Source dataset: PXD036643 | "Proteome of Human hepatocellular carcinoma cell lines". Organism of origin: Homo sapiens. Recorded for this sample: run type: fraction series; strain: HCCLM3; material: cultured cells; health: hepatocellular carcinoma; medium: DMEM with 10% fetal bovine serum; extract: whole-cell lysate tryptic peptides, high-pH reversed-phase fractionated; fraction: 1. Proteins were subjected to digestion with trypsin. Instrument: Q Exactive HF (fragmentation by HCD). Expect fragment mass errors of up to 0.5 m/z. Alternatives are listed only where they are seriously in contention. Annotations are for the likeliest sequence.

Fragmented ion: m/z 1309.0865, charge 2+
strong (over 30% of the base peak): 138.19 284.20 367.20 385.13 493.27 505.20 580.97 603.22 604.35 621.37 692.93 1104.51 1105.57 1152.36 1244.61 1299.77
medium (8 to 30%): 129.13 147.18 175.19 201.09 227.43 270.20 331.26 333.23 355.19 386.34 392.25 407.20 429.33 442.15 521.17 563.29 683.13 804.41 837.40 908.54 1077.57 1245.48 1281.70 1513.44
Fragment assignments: y10 = 1104.51, y6 = 621.37, y6-NH3 = 604.35, b11 = 1152.36, y5 = 493.27, y10 iso1 = 1105.57, b14 = 1513.44, b12-H2O = 1281.70, y4 = 392.25, y1-H2O = 129.13, b9 = 908.54, y2-NH3 = 201.09, y1 = 147.18, y8-NH3 = 804.41, b4 = 407.20
Match: HGPDATEAEEDFVDPWTVQTSSAK
Reliability: 90%
Mods: none | Monoisotopic mass: 2616.1616 Da | Precursor mass error: -1.2 ppm | Source protein: Tryptophan--tRNA ligase, cytoplasmic (WARS1, P23381) | Position in protein: 73-96 | Species: Homo sapiens | Neutral mass: 2616.158 Da | Order not shown by the fragments: H1-D4, A5-E9, E10-D11, F12-D14, P15-V18, S21-A23